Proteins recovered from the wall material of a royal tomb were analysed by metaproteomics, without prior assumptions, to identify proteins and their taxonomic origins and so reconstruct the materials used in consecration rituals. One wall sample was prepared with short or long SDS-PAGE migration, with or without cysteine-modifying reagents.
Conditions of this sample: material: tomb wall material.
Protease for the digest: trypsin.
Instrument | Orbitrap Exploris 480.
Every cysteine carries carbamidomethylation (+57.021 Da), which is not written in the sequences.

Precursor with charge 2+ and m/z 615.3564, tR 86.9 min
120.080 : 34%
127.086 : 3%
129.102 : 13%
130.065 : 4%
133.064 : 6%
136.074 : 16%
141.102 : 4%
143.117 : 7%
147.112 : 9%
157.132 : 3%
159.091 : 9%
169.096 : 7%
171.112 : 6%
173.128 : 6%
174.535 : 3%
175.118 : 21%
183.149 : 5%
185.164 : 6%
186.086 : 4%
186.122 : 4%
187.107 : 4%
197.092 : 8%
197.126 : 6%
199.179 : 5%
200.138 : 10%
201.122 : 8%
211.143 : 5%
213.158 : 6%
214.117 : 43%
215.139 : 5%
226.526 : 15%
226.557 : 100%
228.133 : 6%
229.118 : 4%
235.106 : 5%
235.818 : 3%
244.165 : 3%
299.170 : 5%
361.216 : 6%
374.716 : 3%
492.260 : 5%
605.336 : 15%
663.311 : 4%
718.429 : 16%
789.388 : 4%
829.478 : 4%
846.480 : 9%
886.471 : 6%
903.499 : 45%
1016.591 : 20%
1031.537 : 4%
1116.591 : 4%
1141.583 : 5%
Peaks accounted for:
  175.118 y1
  361.216 y3
  492.260 y4
  605.336 y5
  718.429 y6
  846.480 y7
  903.499 y8
  1016.591 y9
  214.117 b2
  886.471 y8-NH3
  197.092 b2-NH3
  186.122 a2
  299.170 int IGQ
Possible identities:
1) VNIGQILMSVR [firm]
Elemental formula: C53H96N16O15S
Intensity explained: 36%
Bond coverage: 8 of 10
Measured neutral mass: 1228.698 Da
Order not shown by the fragments: V1-N2, S9-V10